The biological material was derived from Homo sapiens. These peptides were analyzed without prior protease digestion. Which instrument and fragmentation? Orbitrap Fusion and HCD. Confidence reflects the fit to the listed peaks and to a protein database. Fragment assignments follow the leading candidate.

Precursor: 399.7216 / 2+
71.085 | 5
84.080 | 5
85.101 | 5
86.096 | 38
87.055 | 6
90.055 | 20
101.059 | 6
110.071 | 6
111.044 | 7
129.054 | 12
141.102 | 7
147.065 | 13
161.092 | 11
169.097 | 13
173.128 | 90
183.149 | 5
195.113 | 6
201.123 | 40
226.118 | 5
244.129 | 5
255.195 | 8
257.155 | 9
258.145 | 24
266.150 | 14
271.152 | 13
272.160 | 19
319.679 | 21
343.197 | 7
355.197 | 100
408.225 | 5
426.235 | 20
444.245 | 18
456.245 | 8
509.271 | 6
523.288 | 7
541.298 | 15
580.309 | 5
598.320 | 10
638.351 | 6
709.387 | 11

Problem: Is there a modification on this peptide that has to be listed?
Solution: No, none to report.

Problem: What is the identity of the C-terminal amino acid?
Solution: Alanine [A].

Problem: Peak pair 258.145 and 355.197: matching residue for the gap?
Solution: Gap 97.052: proline (P), residue mass 97.053.

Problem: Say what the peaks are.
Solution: 90.055: y1 +A, 161.092: y2 +A, 258.145: y3 +P, 355.197: y4 +P, 456.245: y5 +T, 598.320: y7 +AA, 201.123: b2 +SL, 272.160: b3 +A, 343.197: b4 +A, 444.245: b5 +T, 541.298: b6 +P, 638.351: b7 +P, 709.387: b8 +A, 509.271: y6-H2O, 580.309: y7-H2O, 426.235: b5-H2O, 523.288: b6-H2O, 173.128: a2, 141.102: internal-PA-CO, 169.097: internal-PA, 195.113: internal-PP, 226.118: internal-AAT-H2O, 244.129: internal-AAT, 266.150: internal-PPA, 86.096: imm. L/I

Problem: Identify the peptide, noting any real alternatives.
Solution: SLAATPPAA
P(correct): 0.99

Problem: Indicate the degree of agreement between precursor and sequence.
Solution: The theoretical value, m/z 399.7214, yields a relative error of +0.4 ppm.

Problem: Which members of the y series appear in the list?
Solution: y1, y2, y3, y4, y5 and y7.